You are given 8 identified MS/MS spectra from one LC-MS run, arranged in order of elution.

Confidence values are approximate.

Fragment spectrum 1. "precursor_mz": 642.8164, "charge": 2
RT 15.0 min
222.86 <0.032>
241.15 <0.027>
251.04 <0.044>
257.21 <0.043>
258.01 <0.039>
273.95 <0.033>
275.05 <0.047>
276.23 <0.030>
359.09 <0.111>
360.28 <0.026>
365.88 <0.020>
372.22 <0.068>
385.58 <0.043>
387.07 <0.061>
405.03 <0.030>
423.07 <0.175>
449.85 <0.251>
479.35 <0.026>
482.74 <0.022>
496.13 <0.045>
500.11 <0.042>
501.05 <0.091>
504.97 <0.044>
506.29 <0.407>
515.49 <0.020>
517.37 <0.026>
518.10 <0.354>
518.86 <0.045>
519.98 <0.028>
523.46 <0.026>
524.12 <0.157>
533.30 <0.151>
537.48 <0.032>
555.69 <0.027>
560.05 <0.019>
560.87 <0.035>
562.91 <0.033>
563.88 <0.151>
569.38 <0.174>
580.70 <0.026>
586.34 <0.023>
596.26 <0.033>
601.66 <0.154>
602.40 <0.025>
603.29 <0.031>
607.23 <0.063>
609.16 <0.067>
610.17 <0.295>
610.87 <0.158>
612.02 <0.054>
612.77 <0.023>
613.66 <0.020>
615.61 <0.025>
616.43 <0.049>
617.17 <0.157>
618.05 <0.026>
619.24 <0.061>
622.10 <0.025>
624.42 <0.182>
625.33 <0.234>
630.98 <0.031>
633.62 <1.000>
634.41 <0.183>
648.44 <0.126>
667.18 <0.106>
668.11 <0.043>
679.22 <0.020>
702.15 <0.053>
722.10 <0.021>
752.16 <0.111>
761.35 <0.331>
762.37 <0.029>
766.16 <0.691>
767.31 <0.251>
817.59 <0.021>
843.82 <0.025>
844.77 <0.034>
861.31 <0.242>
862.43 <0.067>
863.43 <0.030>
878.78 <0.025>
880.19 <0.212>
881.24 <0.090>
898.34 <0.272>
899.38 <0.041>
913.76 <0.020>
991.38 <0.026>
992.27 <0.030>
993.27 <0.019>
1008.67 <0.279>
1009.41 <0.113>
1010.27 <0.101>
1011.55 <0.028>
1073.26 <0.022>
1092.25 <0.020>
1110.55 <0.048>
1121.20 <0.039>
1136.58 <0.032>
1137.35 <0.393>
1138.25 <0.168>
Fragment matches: {"precursor-H2O++": 633.62, "y8++": 506.29, "y6": 761.35, "y7": 898.34, "y7++": 449.85, "b8": 880.19, "b5": 524.12, "y9++": 563.88, "y4": 533.30, "y5": 648.44, "b7": 752.16, "a4": 359.09, "b8 iso1": 881.24, "b6-H2O": 619.24, "b10": 1110.55, "y7 iso1": 899.38, "b3": 273.95, "y3": 405.03, "y6 iso1": 762.37, "y8": 1011.55}
Best match: ASDIHLDQTER, confident
From protein: Type IV pilus assembly protein PilB (C8U37_102104, A0A2T5IQA5)
Taxon: Trichococcus patagoniensis
Observed mass: 1283.618 Da
Stretches of unproven order: A1-S2, T9-E10

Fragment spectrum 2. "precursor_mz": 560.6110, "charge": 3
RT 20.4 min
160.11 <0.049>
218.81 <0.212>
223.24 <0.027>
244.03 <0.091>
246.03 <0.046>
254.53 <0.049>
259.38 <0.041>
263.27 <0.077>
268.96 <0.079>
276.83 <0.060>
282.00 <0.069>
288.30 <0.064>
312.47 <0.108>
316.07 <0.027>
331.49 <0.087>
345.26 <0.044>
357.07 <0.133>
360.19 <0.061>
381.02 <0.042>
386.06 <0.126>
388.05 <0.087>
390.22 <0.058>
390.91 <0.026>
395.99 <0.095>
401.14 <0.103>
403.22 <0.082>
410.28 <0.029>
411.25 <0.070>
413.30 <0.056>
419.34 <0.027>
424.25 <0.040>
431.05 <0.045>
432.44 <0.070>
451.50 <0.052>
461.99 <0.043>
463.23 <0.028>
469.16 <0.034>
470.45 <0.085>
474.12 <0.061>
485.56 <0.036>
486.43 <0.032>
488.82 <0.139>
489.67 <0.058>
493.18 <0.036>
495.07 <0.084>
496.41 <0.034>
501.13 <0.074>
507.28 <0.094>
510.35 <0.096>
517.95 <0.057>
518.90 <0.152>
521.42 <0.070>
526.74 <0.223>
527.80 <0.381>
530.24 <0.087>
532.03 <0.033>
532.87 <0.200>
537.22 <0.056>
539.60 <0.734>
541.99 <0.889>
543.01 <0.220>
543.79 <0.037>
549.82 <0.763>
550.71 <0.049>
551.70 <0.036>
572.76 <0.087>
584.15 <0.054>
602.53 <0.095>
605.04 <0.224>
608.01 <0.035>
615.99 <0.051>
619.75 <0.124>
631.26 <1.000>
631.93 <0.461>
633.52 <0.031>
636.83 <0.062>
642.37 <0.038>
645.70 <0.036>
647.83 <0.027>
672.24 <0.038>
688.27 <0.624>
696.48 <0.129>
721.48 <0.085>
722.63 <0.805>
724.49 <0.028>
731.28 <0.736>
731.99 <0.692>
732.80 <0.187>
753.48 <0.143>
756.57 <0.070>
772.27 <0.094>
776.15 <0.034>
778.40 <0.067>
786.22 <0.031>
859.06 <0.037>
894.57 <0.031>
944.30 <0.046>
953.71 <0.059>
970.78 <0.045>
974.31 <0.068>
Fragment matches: {"y11++": 631.26, "y10++": 549.82, "y13++": 731.28, "y12++": 688.27, "b14++": 753.48, "b4-H2O": 401.14, "b11-H2O++": 572.76, "y3": 390.22, "b4": 419.34}
Best match: M[Oxidation]ASLYGATLHTQSQR, confident
From protein: Putative Zn-dependent peptidase (C8U37_10732, A0A2T5ILG3)
Taxon: Trichococcus patagoniensis
Observed mass: 1678.811 Da
Stretches of unproven order: M1-A2, G6-Q12, S13-Q14

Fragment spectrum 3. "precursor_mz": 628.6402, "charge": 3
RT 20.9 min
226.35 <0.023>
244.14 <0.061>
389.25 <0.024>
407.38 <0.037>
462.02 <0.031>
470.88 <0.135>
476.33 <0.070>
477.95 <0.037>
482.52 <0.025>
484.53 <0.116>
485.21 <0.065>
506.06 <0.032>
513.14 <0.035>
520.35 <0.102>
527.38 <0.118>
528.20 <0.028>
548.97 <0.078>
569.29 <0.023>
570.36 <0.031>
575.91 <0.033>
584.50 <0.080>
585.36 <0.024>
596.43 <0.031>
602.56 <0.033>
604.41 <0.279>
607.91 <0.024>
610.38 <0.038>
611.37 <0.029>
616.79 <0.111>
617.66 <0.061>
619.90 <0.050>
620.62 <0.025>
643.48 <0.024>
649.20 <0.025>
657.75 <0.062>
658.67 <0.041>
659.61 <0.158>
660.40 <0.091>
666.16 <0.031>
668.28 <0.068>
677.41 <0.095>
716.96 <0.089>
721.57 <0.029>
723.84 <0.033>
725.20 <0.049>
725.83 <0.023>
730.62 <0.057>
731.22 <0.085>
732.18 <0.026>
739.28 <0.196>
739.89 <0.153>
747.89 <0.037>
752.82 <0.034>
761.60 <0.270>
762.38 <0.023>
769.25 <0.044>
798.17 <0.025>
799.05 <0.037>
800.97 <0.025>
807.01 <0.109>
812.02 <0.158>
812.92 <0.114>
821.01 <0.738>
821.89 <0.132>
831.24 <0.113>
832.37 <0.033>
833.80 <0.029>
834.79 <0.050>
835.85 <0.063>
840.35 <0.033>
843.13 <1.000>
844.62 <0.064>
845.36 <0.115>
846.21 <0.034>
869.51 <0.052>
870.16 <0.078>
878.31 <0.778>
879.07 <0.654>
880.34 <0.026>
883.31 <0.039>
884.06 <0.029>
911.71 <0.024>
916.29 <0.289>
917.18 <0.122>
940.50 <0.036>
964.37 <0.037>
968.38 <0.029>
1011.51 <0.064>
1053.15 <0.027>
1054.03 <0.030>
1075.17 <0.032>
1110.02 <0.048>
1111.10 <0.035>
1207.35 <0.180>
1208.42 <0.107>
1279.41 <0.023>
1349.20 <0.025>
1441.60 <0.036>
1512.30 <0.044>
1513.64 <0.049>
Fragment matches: {"y14++": 843.13, "y15++": 878.31, "b14++": 821.01, "y7": 916.29, "y10++": 604.41, "y13++": 761.60, "b13++": 739.28, "y10": 1207.35, "b14-H2O++": 812.02, "y7 iso1": 917.18, "y8++": 527.38, "b9++": 484.53, "y6": 845.36, "b8": 831.24, "y10 iso1": 1208.42, "b10++": 520.35, "b6": 677.41, "y5": 716.96, "y11++": 668.28, "b12++": 657.75, "y2": 244.14, "y6 iso1": 846.21, "b8 iso1": 832.37, "b9": 968.38}
Best match: KAYGEQPGHAQFYYPK, confident
From protein: UDP-galactopyranose mutase (C8U37_10244, A0A2T5IQ39)
Taxon: Trichococcus patagoniensis
Observed mass: 1882.899 Da
Stretches of unproven order: G4-E5, P7-G8, P15-K16

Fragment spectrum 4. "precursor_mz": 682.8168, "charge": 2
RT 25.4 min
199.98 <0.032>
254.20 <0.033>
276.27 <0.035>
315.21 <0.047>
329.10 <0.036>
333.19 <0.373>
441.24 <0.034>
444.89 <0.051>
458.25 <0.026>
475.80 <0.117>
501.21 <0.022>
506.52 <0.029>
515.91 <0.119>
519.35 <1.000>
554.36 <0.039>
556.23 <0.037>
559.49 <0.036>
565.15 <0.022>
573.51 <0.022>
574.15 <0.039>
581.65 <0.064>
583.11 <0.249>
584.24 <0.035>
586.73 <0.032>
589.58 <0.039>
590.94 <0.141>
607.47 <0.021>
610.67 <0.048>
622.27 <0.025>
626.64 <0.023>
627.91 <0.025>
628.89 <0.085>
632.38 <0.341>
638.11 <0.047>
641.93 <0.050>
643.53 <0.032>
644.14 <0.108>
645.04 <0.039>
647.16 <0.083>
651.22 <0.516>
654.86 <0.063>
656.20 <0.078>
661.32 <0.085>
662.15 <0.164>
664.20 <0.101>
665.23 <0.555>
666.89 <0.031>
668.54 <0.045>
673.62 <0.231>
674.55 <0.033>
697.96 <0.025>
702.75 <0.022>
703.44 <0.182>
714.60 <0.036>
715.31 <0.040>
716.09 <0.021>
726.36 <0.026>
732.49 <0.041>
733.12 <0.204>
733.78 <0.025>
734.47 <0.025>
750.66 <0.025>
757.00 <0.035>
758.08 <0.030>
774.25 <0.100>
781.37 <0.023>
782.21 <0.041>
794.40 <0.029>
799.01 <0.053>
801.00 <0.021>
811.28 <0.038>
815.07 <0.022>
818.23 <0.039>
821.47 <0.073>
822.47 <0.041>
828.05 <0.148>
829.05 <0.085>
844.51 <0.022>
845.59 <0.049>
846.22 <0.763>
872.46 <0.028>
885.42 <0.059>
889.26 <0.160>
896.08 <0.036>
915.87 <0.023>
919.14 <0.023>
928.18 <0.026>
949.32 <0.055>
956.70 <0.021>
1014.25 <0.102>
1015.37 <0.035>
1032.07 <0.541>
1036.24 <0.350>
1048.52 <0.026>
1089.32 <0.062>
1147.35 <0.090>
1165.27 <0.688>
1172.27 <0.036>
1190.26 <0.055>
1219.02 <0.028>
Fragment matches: {"y4": 519.35, "b8": 846.22, "y10": 1165.27, "b9": 1032.07, "y3": 333.19, "y9": 1036.24, "y5": 632.38, "y10++": 583.11, "precursor-H2O++": 673.62, "b7": 733.12, "y6": 703.44, "b6": 662.15, "y8": 889.26, "b8-H2O": 828.05, "b5": 590.94, "b4": 475.80, "b6-H2O": 644.14, "b9-H2O": 1014.25, "y7": 774.25, "y10-H2O": 1147.35, "b8-H2O iso1": 829.05, "y11++": 647.16, "b10": 1089.32, "b11": 1190.26, "b11-H2O": 1172.27, "b3": 329.10, "b2": 199.98}
Best match: AQEM[Oxidation]DAAIWGTR, confident
From protein: Nicotinate phosphoribosyltransferase (C8U37_106171, A0A2T5IMK1)
Taxon: Trichococcus patagoniensis
Observed mass: 1363.619 Da
Stretches of unproven order: none

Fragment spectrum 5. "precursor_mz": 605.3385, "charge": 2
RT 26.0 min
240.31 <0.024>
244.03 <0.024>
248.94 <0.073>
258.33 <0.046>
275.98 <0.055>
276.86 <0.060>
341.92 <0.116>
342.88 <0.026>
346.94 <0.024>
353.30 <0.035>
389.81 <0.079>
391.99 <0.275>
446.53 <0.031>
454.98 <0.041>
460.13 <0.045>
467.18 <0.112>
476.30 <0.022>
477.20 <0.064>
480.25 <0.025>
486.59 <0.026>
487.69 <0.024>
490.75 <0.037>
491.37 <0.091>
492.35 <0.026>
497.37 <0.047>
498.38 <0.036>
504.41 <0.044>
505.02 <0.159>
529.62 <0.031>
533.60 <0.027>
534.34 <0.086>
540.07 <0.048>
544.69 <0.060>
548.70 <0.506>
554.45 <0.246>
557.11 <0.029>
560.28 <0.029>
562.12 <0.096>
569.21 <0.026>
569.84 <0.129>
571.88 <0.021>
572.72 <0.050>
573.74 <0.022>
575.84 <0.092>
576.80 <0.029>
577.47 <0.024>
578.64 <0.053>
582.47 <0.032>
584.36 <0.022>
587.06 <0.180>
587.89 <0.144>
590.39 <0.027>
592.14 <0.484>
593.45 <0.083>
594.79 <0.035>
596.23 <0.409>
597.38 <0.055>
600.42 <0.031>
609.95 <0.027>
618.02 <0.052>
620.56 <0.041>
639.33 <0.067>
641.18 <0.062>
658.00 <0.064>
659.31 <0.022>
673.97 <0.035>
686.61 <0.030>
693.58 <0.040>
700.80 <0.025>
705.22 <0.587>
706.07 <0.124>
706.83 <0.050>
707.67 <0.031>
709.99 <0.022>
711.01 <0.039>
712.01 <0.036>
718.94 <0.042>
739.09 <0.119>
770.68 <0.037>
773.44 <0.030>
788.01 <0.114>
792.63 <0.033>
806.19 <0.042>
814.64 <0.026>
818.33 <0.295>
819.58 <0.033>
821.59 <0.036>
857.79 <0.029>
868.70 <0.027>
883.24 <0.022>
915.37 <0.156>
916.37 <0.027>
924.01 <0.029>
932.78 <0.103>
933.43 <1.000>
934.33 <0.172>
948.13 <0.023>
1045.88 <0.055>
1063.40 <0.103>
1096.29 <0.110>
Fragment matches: {"y8": 933.43, "y6": 705.22, "y9++": 548.70, "y5": 592.14, "precursor-H2O++": 596.23, "y7": 818.33, "b3": 391.99, "b4": 505.02, "y8-H2O": 915.37, "y6 iso1": 706.07, "y8++": 467.18, "y9": 1096.29, "b9": 1063.40, "a2": 248.94, "y2": 275.98, "b7": 806.19}
Best match: IYDLLTSKEK, confident
From protein: Exopolysaccharide biosynthesis polyprenyl glycosylphosphotransferase (C8U37_106172, A0A2T5IMJ7)
Taxon: Trichococcus patagoniensis
Observed mass: 1208.662 Da
Stretches of unproven order: T6-S7

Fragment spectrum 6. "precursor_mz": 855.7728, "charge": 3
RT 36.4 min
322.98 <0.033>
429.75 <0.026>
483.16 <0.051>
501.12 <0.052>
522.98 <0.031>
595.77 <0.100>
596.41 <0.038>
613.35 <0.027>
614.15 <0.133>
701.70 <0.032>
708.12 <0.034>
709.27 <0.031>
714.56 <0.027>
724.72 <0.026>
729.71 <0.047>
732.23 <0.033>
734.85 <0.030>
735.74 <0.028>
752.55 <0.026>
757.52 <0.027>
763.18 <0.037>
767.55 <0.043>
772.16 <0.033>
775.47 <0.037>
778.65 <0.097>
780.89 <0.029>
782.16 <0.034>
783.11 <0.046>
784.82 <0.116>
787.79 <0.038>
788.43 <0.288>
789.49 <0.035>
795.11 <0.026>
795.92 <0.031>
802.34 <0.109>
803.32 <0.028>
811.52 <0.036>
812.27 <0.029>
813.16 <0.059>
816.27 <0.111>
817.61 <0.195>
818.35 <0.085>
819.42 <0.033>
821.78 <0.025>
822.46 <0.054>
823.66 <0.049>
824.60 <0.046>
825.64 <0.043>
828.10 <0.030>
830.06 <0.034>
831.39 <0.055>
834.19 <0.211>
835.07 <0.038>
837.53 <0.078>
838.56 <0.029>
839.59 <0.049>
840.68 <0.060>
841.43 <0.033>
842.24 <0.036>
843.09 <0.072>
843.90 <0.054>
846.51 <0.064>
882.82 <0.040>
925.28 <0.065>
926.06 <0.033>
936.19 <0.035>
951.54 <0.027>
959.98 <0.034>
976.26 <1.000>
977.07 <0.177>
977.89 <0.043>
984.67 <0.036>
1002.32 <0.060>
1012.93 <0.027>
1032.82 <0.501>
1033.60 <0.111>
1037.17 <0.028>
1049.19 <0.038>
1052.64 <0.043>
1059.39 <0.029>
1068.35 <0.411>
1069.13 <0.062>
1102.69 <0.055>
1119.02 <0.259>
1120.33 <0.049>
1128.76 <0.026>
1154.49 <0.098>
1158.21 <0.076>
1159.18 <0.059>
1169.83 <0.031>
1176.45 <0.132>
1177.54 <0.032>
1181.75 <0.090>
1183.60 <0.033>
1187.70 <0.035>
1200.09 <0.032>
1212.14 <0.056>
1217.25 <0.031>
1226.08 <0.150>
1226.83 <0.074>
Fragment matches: {"y19++": 976.26, "y20++": 1032.82, "y21++": 1068.35, "y22++": 1119.02, "b7": 614.15, "y23++": 1154.49}
Best match: AADATALPAGGALAVDRDNFSAYVTK, confident
From protein: Methylenetetrahydrofolate--tRNA-(uracil-5-)-methyltransferase TrmFO (trmFO, A0A2T5IKV3)
Taxon: Trichococcus patagoniensis
Observed mass: 2564.297 Da
Stretches of unproven order: A1-D3, P8-K26

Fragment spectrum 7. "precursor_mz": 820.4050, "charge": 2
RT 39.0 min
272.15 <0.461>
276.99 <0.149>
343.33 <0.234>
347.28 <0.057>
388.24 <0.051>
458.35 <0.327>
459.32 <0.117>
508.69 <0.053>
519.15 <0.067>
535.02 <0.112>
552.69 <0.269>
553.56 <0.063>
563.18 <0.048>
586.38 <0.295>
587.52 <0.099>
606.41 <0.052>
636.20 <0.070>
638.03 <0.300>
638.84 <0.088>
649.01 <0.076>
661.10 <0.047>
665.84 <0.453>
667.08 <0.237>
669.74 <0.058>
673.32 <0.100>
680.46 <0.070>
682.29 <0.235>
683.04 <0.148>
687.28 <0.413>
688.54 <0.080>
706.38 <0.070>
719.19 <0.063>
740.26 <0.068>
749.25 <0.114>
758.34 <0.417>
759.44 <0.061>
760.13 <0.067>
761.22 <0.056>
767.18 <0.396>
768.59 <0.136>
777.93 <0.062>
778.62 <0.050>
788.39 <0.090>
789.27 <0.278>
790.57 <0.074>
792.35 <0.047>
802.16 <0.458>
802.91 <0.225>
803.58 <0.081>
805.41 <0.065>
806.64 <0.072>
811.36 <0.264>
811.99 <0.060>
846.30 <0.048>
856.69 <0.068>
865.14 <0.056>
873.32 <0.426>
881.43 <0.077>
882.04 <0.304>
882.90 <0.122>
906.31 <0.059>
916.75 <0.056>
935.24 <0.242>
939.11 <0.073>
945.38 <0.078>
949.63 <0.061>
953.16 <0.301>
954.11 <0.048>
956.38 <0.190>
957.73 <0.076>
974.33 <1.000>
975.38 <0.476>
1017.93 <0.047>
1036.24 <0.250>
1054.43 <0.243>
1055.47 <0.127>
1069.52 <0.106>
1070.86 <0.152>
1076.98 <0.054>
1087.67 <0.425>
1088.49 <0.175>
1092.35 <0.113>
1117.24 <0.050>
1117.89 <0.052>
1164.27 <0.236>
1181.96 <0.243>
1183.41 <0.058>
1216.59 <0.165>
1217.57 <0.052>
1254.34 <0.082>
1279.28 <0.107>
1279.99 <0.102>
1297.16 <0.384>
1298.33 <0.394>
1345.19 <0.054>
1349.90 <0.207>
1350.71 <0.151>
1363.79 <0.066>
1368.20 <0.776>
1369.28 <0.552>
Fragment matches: {"y9": 974.33, "y9 iso1": 975.38, "y2": 272.15, "y8": 873.32, "y10": 1087.67, "y7": 758.34, "y6": 687.28, "b6": 767.18, "y4": 458.35, "b8": 953.16, "y5": 586.38, "precursor-H2O++": 811.36, "b9": 1054.43, "b8-H2O": 935.24, "y12++": 682.29, "y3": 343.33, "y9-H2O": 956.38, "y10 iso1": 1088.49, "y11": 1216.59, "b2": 276.99, "b9 iso1": 1055.47, "y4 iso1": 459.32, "b6-H2O": 749.25, "y10-H2O": 1069.52, "y5 iso1": 587.52, "y7-H2O": 740.26, "y7 iso1": 759.44, "y11 iso1": 1217.57, "b8 iso1": 954.11}
Best match: YLFELTDATQDAPR, confident
From protein: Zn/Cd-binding protein ZinT (C8U37_102151, A0A2T5IQG2)
Taxon: Trichococcus patagoniensis
Observed mass: 1638.795 Da
Stretches of unproven order: Y1-L2, P13-R14

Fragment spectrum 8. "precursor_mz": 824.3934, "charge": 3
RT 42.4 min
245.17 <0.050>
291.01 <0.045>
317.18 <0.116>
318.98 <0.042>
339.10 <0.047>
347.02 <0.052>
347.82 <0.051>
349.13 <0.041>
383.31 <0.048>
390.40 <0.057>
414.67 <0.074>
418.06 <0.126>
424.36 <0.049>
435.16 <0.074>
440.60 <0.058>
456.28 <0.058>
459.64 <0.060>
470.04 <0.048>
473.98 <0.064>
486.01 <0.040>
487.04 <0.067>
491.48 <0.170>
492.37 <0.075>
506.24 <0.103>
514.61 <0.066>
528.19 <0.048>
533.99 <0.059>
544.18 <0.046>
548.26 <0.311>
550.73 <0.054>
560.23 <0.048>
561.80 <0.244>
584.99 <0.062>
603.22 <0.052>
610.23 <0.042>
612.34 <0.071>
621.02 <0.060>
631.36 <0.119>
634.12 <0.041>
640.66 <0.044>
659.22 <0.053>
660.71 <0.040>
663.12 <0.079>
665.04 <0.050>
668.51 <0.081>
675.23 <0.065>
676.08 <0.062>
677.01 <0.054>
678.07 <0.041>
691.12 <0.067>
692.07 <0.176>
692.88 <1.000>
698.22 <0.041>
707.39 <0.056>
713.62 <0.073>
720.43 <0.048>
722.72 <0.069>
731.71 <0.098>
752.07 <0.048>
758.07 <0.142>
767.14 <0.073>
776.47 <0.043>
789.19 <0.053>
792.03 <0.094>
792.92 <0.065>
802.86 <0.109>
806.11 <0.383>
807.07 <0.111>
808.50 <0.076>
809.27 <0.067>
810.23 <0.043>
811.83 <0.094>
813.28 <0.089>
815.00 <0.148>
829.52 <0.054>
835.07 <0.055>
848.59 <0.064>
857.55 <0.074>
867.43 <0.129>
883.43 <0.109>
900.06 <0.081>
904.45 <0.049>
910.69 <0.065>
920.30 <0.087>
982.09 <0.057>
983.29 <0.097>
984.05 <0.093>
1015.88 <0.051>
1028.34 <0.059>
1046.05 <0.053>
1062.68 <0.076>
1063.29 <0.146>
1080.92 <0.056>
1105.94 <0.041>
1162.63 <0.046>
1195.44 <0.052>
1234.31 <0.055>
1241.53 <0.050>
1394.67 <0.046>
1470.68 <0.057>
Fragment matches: {"y9++": 491.48, "b11": 1063.29, "b8": 758.07, "y8++": 418.06, "b13++": 631.36, "y15-NH3++ or y15-H2O++": 813.28, "b10": 900.06, "y6": 691.12, "b6-NH3": 584.99, "y8": 835.07, "y5": 634.12}
Best match: ALGDNMGVAAYPTIDFGSGEVQMK, probable
From protein: Carbohydrate ABC transporter substrate-binding protein (CUT1 family) (C8U37_104100, A0A2T5INT0)
Taxon: Trichococcus patagoniensis
Observed mass: 2470.158 Da
Stretches of unproven order: A1-V8, P12-T13, I14-D15, G17-S18, E20-K24

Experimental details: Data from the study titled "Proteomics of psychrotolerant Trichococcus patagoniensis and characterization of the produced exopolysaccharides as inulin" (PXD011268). Species of origin: Trichococcus patagoniensis. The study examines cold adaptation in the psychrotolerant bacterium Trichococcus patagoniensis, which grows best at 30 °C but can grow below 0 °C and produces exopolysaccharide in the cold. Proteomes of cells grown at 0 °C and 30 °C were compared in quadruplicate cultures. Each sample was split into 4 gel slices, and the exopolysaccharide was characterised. Sample conditions: strain: DSM 18806T; material: cells; treatment: growth at 30 °C; extract: French press lysate, in-gel tryptic digest; fraction: gel slice b. Digestion: trypsin. Which instrument and fragmentation? LTQ Orbitrap and CID. Low-resolution MS/MS; allow 0.5 m/z on fragment masses.